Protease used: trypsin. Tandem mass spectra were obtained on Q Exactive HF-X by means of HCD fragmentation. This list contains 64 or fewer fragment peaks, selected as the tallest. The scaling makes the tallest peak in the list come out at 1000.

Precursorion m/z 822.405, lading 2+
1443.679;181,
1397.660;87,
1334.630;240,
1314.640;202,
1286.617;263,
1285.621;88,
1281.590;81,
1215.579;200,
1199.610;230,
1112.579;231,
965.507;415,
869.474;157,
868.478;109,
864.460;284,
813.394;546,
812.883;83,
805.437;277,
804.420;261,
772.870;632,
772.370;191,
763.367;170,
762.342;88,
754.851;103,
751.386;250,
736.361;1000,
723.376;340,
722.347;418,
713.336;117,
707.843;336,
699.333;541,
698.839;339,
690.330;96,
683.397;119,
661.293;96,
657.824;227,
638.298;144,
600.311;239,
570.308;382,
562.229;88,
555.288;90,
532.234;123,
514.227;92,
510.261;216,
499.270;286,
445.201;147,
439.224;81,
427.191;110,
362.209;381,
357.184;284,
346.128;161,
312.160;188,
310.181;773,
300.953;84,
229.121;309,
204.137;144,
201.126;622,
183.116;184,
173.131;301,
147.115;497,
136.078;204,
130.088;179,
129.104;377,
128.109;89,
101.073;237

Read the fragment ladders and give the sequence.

The precursor sits at m/z 822.405 with charge 2+, so the neutral mass is 1642.795 Da.

y series, C-terminal end first, starting from the mass of water plus a proton (19.018):
y1 147.115: +128.097 = K
y2 310.181: +163.066 = Y
y3 439.224: +129.043 = E
y4 510.261: +71.037 = A
y6 736.361: +226.100 = a gap (could be E + P, in either order)
y7 864.460: +128.099 = K
y8 965.507: +101.047 = T
y9 1112.579: +147.072 = F
y10 1199.610: +87.031 = S
y11 1314.640: +115.030 = D
y12 1443.679: +129.039 = E
MH+ minus the last y ion: 200.12 = a gap (could be L/I + S, or T + V, in either order)

b ions in order from the N-terminus, measured from a proton (1.007):
b2 201.126: +200.119 = a gap (could be L/I + S, or T + V, in either order)
b4 445.201: +244.075 = a gap (could be D + E, or M(+15.99) + P, in either order)
b5 532.234: +87.033 = S
b(n) 1334.630: +802.396 = a gap of unknown composition
Interval from the last b ion to the full peptide (MH+ less H2O): 291.16 = a gap (could be K + Y, in either order)

Putting the steps together: [gap 200.119]EDSFTK[gap 226.100]AEYK. This is not a full sequence.

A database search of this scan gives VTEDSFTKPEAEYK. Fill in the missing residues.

The gap of 200.119 is VT, calculated 200.116.
The gap of 226.100 is PE, calculated 226.095.
Peptide mass: 1642.773 Da (calculated).

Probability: 0.99
Assignments: [(129.104, "y1-H2O"), (130.088, "y1-NH3"), (136.078, "immonium Y"), (147.115, "y1"), (173.131, "a2"), (183.116, "b2-H2O"), (201.126, "b2"), (310.181, "y2"), (312.160, "b3-H2O"), (346.128, "internal TED"), (427.191, "b4-H2O"), (439.224, "y3"), (445.201, "b4"), (510.261, "y4"), (514.227, "b5-H2O"), (532.234, "b5"), (600.311, "y10++"), (657.824, "y11++"), (661.293, "b6-H2O"), (713.336, "y12-H2O++"), (722.347, "y12++"), (736.361, "y6"), (762.342, "b7-H2O"), (772.870, "y13++"), (813.394, "parent-H2O++"), (864.460, "y7"), (965.507, "y8"), (1112.579, "y9"), (1199.610, "y10"), (1314.640, "y11"), (1334.630, "b12"), (1443.679, "y12")]